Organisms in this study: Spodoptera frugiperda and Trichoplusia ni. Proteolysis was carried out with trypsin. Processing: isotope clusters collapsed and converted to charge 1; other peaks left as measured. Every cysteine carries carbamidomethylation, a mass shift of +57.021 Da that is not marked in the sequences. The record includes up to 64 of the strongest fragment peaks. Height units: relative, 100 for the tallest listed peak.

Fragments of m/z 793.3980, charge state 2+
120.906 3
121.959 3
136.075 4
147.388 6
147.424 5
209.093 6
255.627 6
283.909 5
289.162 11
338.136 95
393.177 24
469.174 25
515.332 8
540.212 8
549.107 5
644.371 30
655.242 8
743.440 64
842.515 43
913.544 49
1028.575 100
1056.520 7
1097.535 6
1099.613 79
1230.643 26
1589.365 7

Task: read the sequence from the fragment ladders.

From precursor m/z 793.3980 and charge 2+, the neutral mass comes to 1584.781 Da.

y series, read from the C-terminus, starting from water plus a proton (19.018):
y? 289.162: +270.144 = possibly N + R
y? 515.332: +226.170 = a mass that would fit L/I + L/I
y? 644.371: +129.039 = E
y? 743.440: +99.069 = V
y? 842.515: +99.075 = V
y? 913.544: +71.029 = A
y? 1028.575: +115.031 = D
y? 1099.613: +71.038 = A
y? 1230.643: +131.030 = M
Final y -> MH+: 355.15 = a gap that this step does not resolve

Reading, N- to C-terminus: [355.15]MADAVVE[226.170][270.144] (unresolved stretches are given as masses).

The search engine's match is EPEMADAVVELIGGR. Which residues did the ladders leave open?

EPE accounts for the 355.15 gap (calc. 355.138).
LI accounts for the 226.170 gap (calc. 226.168).
GGR accounts for the 270.144 gap (calc. 270.144).
Its calculated mass is 1584.782 Da, and the precursor gives 1584.781.

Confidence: 99%
Identified fragments: b2-H2O = 209.093, y3 = 289.162, b3-H2O = 338.136, b4-H2O = 469.174, y5 = 515.332, b5-H2O = 540.212, y6 = 644.371, b6-H2O = 655.242, y7 = 743.440, y8 = 842.515, y9 = 913.544, y10 = 1028.575, y11 = 1099.613, y12 = 1230.643